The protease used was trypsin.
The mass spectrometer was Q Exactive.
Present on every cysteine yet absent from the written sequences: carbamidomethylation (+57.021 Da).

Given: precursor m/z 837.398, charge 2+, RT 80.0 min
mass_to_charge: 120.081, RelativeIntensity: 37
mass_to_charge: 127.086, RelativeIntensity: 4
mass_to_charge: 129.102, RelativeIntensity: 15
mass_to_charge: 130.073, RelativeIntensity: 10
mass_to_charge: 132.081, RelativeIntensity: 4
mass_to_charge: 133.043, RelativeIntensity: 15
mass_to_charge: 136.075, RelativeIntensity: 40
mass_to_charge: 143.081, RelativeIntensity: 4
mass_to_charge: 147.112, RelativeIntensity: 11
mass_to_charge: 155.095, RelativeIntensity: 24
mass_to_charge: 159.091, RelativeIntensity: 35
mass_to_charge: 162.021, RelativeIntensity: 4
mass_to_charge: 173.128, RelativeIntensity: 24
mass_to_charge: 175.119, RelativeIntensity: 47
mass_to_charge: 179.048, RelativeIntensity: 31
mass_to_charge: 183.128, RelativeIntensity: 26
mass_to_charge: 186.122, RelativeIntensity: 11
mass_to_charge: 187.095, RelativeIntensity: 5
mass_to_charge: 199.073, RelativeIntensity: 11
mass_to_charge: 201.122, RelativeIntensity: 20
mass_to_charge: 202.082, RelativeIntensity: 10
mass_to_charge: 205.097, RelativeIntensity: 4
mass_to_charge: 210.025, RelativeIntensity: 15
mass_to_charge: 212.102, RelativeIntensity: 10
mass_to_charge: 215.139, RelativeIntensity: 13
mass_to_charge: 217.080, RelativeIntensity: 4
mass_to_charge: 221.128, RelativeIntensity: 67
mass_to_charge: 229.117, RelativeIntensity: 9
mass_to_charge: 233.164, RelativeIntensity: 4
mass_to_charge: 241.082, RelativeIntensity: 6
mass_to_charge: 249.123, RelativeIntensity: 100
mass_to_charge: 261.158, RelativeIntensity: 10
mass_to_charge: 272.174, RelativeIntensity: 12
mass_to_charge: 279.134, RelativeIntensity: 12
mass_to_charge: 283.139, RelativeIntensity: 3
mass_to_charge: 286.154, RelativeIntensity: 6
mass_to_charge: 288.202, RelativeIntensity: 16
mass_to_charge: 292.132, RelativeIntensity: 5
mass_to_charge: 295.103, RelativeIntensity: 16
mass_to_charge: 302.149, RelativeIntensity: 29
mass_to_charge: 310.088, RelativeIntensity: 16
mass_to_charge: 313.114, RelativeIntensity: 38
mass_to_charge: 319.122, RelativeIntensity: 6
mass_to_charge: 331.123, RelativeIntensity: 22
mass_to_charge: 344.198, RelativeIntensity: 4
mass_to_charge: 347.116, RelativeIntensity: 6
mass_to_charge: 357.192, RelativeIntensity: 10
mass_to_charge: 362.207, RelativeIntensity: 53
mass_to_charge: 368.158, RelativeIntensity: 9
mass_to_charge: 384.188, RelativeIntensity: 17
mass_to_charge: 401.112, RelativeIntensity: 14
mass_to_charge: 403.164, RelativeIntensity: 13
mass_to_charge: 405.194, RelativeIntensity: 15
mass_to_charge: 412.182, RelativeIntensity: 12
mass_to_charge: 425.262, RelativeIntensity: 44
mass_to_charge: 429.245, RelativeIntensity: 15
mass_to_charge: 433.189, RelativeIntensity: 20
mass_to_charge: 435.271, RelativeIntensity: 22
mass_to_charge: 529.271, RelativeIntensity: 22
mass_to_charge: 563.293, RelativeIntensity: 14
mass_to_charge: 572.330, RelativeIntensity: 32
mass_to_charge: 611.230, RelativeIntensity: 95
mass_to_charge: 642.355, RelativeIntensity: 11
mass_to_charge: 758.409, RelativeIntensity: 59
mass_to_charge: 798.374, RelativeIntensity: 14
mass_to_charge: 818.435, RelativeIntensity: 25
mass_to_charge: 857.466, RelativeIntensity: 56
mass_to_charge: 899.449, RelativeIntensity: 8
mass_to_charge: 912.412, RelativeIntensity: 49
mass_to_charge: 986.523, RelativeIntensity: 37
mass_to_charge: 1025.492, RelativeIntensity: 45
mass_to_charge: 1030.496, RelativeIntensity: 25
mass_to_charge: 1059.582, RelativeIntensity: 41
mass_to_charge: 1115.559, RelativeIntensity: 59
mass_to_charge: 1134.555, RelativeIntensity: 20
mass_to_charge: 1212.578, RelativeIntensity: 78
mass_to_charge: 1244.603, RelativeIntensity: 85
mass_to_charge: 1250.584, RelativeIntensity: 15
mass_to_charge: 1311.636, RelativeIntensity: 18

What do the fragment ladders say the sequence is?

The precursor has m/z 837.398 and charge 2+, which gives a neutral mass of 1672.781 Da.

y ladder (C-terminus first), start = water + proton (19.018):
y1 175.119: +156.101 = R
y2 288.202: +113.083 = L/I
y3 435.271: +147.069 = F
y4 572.330: +137.059 = H
y5 758.409: +186.079 = W
y7 986.523: +228.114 = a gap that fits D + L/I, or E + V (order open)
y8 1115.559: +129.036 = E
y9 1244.603: +129.044 = E
Taking the last y ion from MH+ leaves 429.19 = a gap, left open

b ions: N-terminus first, starting mass one proton (1.007):
b2 217.080: +216.073 = a gap that fits D + T, or E + S (order open)
b3 331.123: +114.043 = N

Across the two ladders, b 331.123 to the complement of y 1244.603: 99.07 = V

That gives (216.073 Da)NVEE(228.114 Da)WHFLR; these steps do not settle the rest. Each L may be isoleucine.

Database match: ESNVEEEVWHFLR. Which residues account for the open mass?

The gap of 216.073 is ES, calculated 216.075.
The gap of 228.114 is EV, calculated 228.111.
Calculated mass 1672.785 Da; observed 1672.781 Da.

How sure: confident
Ions assigned: 175.119 y1 | 288.202 y2 | 435.271 y3 | 572.330 y4 | 758.409 y5 | 429.245 y6^2 | 986.523 y7 | 1115.559 y8 | 1244.603 y9 | 217.080 b2 | 331.123 b3 | 199.073 b2-H2O | 313.114 b3-H2O | 412.182 b4-H2O | 120.081 imm(F) | 159.091 imm(W)